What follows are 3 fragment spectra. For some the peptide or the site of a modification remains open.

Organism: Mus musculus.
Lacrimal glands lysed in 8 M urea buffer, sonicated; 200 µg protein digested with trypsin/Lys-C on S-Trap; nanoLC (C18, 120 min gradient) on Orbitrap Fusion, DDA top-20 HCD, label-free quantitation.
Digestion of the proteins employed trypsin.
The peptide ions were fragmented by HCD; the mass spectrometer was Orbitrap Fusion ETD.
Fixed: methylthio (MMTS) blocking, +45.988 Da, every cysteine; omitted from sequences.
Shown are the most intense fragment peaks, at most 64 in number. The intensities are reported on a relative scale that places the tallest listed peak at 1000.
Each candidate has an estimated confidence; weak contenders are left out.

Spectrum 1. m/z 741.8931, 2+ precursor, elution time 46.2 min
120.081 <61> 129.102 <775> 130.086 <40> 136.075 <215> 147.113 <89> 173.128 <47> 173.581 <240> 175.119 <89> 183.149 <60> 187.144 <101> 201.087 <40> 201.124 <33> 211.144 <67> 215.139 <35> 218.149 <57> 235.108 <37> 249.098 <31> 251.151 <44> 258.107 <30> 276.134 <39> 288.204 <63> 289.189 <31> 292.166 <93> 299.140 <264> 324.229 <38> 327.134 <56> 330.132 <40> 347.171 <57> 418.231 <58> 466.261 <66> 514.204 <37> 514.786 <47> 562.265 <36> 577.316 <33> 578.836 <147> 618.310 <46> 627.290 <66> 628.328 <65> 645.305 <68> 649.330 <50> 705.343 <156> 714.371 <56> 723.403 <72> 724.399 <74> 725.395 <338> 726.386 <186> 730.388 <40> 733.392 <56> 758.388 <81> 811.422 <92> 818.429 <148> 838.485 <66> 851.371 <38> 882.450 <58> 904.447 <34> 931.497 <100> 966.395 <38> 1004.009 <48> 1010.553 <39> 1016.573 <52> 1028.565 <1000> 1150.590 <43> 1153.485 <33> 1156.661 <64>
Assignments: 129.102 y1-H2O, 130.086 y1-NH3, 136.075 imm Y, 147.113 y1, 183.149 internal PL-CO, 201.087 internal AE, 201.124 y2-NH3, 211.144 internal PL, 218.149 y2, 289.189 y3, 292.166 internal YK, 299.140 a2, 324.229 internal PLL, 327.134 b2, 330.132 internal AEE, 418.231 y4, 466.261 y9++, 514.786 y10++, 578.836 y11++, 618.310 y6, 705.343 y7, 733.392 prec-NH3++, 818.429 y8, 931.497 y9, 1010.553 y10-H2O, 1028.565 y10, 1156.661 y11
Possible identities:
1. YYKPLLSAEEAAK (99%)
Mods: none
Bonds covered: 10 of 12

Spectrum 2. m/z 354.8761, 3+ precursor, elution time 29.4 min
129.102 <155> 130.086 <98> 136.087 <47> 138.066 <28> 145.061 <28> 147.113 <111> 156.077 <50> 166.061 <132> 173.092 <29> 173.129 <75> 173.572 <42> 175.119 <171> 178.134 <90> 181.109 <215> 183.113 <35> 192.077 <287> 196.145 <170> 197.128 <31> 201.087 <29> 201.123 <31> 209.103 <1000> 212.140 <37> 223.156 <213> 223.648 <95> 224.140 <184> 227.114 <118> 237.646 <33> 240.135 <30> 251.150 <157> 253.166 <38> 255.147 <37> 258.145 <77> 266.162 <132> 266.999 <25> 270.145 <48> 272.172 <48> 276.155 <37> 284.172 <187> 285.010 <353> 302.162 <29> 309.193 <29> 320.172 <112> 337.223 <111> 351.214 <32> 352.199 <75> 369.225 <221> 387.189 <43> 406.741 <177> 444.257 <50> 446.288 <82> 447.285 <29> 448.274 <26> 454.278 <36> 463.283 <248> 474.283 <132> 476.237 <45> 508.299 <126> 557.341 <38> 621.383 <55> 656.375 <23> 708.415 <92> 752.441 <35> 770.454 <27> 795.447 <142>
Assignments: 175.119 y1, 223.156 a2, 251.150 b2, 255.147 y2-NH3, 272.172 y2, 309.193 y8+++, 320.172 b3-H2O, 351.214 y3-H2O, 352.199 y3-NH3, 369.225 y3, 406.741 y7++, 444.257 internal SSIR, 454.278 y8-H2O++, 463.283 y8++, 508.299 y4-NH3, 621.383 y5-NH3, 708.415 y6-NH3, 795.447 y7-NH3
Possible identities:
1. HLSSIRPPR (99%)
Mods: none
Bonds covered: 5 of 8

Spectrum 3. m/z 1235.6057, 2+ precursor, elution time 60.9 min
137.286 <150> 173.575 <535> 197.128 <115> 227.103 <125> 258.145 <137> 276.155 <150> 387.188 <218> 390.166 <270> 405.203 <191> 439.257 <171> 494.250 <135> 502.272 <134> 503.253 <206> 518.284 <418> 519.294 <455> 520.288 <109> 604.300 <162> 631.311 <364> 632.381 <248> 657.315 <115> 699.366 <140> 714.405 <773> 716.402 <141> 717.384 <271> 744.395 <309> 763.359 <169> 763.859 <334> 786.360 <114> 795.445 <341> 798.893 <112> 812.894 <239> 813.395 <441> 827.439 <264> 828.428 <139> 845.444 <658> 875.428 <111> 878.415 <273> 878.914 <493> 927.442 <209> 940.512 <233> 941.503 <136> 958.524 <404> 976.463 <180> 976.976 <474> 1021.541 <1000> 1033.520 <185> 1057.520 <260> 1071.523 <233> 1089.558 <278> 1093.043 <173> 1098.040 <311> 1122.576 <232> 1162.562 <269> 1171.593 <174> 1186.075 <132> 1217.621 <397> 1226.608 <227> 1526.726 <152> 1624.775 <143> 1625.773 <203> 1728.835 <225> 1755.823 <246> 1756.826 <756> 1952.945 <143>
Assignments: none
Possible identities: not identified